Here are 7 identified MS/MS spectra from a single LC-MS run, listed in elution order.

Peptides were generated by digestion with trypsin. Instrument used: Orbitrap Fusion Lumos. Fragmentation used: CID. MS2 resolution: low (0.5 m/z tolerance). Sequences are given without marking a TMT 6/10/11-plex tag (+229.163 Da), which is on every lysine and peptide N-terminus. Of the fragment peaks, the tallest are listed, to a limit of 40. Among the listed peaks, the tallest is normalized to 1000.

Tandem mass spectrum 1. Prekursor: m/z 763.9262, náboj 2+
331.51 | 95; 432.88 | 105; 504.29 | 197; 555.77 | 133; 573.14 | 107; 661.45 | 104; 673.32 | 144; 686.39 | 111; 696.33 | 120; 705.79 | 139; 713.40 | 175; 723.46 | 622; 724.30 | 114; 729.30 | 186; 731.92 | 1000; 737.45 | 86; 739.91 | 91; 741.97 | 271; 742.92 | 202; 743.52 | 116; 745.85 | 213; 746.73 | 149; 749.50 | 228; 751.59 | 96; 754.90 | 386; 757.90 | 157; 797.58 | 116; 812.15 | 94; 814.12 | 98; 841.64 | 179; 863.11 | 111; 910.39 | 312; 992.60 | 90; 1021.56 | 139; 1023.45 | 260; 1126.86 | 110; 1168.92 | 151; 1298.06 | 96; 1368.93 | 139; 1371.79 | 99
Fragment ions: 686.39 [y7], 1168.92 [y12], 713.40 [b5], 841.64 [b6 +Q], 797.58 [y8-NH3], 331.51 [a1], 754.90 [p-H2O^2+]
Best hit: EGPTVQIGGNLGR - fairly high, 90%
Formula: C62[13C]4H112N19[15N]O21; Precursor mass error: -2.4 ppm; Explained intensity: 17%; Backbone bonds with an ion: 3 of 12; Neutral mass: 1525.838 Da; Residues the ladder does not order: G2-V5, I7-R13

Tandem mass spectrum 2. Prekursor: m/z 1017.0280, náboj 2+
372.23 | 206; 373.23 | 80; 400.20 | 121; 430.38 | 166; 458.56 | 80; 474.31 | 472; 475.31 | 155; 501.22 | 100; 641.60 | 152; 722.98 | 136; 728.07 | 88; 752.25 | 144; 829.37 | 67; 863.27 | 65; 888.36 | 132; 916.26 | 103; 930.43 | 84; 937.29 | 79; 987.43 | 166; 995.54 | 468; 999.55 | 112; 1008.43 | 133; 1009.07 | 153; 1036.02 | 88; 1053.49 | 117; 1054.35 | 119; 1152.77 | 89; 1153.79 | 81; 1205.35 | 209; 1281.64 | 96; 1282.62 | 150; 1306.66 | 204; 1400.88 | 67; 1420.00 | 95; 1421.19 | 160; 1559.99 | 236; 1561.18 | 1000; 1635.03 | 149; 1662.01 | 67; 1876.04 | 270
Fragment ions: 474.31 [y4], 752.25 [y6 +YD], 400.20 [b2 +GI], 501.22 [b3 +T], 829.37 [b6 +INT], 916.26 [b7 +S], 1053.49 [b8 +H], 1152.77 [b9 +V], 1281.64 [b10 +E], 641.60 [b10^2+], 722.98 [b11^2+ +Y], 863.27 [y7-H2O], 372.23 [a2], 888.36 [a7], 475.31 [y4 isotope], 1153.79 [b9 isotope]
Best hit: GITINTSHVEYDTPTR - high, 99%
Formula: C85[13C]4H142N23[15N]O30; Precursor mass error: -0.7 ppm; Explained intensity: 34%; Backbone bonds with an ion: 9 of 15; Neutral mass: 2032.041 Da; Residues the ladder does not order: G1-I2, I4-T6, T13-R16

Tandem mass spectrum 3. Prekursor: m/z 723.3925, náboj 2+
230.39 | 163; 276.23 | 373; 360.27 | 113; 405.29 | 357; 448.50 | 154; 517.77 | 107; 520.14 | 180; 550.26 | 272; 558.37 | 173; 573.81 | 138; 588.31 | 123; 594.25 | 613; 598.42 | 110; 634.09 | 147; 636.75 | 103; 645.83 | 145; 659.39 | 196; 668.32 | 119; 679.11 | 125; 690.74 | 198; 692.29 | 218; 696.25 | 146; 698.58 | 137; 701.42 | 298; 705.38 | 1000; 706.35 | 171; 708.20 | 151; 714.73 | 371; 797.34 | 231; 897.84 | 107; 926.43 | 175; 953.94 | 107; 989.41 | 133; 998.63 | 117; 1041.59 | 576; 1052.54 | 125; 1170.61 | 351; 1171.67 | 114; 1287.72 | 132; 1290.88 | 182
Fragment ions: 276.23 [y2 +TR], 405.29 [y3 +E], 520.14 [y4 +D], 989.41 [y8], 698.58 [b4], 797.34 [b5 +V], 926.43 [b6 +E], 1041.59 [b7 +D], 1170.61 [b8 +E], 714.73 [p-H2O^2+], 1171.67 [b8 isotope]
Best hit: LNLQVEDETR - high, 99%
Formula: C58[13C]4H105N16[15N]O22; Precursor mass error: -1.4 ppm; Explained intensity: 34%; Backbone bonds with an ion: 6 of 9; Neutral mass: 1444.770 Da; Residues the ladder does not order: L1-N2, L3-Q4, T9-R10

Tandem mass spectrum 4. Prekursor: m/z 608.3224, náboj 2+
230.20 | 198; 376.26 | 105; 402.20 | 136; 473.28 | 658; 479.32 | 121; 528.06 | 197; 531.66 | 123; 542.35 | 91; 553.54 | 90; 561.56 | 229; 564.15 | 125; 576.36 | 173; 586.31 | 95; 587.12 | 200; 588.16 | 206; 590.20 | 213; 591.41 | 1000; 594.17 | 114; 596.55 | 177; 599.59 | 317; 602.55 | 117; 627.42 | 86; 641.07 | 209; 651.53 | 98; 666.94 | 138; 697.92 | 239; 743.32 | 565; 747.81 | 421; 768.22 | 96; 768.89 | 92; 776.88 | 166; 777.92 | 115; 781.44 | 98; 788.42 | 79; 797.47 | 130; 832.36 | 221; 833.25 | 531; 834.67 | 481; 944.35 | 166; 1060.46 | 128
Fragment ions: 768.22 [y6], 561.56 [b3 +MSL], 781.44 [b5 +YG], 944.35 [b6 +Y], 599.59 [p-H2O^2+]
Best hit: MSLYGYPR - fairly high, 90%
Formula: C53[13C]4H87N12[15N]O14S; Precursor mass error: -1.5 ppm; Explained intensity: 10%; Backbone bonds with an ion: 4 of 7; Neutral mass: 1214.630 Da; Residues the ladder does not order: M1-S2, Y4-G5, P7-R8

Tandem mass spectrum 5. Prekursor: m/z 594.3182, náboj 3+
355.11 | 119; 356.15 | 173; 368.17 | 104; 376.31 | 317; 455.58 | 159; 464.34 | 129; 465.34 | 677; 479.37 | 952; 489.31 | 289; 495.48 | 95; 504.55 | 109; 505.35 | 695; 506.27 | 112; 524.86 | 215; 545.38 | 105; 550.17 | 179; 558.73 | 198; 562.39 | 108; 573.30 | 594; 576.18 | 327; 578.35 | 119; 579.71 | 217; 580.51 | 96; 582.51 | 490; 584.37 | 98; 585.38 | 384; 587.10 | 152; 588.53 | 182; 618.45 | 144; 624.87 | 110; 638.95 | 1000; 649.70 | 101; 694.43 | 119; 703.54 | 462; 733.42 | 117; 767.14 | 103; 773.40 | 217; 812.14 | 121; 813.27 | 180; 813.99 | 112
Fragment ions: 376.31 [y1 +K], 505.35 [y2 +E], 618.45 [y3 +I], 733.42 [y4 +D], 773.40 [b5], 489.31 [b7^2+ +GM[+15.9949]], 524.86 [b8^2+ +A], 582.51 [b9^2+ +D], 638.95 [b10^2+ +I], 703.54 [b11^2+ +E], 573.30 [b9-H2O^2+], 588.53 [p-H2O^3+], 506.27 [y2 isotope]
Best hit: DVDTLGM[+15.9949]ADIEK - fairly high, 90%
Formula: C70[13C]8H131N15[15N]2O27S; Precursor mass error: -0.1 ppm; Explained intensity: 47%; Backbone bonds with an ion: 6 of 11; Neutral mass: 1779.933 Da; Residues the ladder does not order: D1-L5, G6-M7

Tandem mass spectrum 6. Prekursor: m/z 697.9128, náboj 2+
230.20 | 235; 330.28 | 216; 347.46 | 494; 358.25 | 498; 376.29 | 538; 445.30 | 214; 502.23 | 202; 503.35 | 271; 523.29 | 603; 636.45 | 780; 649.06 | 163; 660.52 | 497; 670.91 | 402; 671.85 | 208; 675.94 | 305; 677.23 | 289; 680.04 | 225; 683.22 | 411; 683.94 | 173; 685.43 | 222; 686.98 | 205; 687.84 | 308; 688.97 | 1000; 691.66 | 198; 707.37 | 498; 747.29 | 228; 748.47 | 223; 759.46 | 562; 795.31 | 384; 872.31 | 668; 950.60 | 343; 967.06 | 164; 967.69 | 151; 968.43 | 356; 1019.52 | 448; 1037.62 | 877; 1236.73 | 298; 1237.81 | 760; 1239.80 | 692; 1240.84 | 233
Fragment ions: 376.29 [y1 +K], 523.29 [y2 +F], 636.45 [y3 +L], 707.37 [y4 +A], 950.60 [y6 +GW], 1037.62 [y7 +S], 358.25 [b1 +Q], 445.30 [b2 +S], 502.23 [b3 +G], 759.46 [b5 +WA], 1019.52 [b7 +LF], 330.28 [a1], 688.97 [p-H2O^2+]
Best hit: QSGWALFK - high, 99%
Formula: C61[13C]8H105N13[15N]2O15; Precursor mass error: -0.9 ppm; Explained intensity: 44%; Backbone bonds with an ion: 7 of 7; Neutral mass: 1393.811 Da; Residues the ladder does not order: none

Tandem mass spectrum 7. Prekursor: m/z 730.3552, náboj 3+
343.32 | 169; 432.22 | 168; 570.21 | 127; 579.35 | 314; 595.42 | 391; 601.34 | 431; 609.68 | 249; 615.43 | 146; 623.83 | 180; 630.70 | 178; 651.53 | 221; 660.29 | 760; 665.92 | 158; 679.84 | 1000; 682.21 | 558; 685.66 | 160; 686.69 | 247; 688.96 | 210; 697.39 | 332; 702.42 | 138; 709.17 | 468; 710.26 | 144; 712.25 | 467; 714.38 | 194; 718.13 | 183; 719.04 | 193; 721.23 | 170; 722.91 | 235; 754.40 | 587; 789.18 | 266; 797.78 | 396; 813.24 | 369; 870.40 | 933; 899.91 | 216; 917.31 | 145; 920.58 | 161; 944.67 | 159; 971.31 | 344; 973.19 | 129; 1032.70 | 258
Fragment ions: 432.22 [y3 +QER], 595.42 [y4 +Y], 682.21 [y5 +S], 813.24 [y6 +M], 870.40 [y7 +G], 971.31 [y8 +T], 579.35 [y9^2+ +W], 718.13 [y11^2+ +YD], 343.32 [b1 +L], 697.39 [b5], 917.31 [b7 +GY], 1032.70 [b8 +D], 609.68 [b9^2+ +W], 660.29 [b10^2+ +T], 688.96 [b11^2+ +G], 797.78 [b13^2+ +MS], 570.21 [y9-H2O^2+], 651.53 [b10-H2O^2+], 679.84 [b11-H2O^2+], 754.40 [b6 or b12^2+]
Best hit: LPSGIGYDWTGMSYQER - high, 99%
Formula: C95[13C]4H146N23[15N]O30S; Precursor mass error: -1.1 ppm; Explained intensity: 63%; Backbone bonds with an ion: 11 of 16; Neutral mass: 2188.044 Da; Residues the ladder does not order: P2-I5, Q15-R17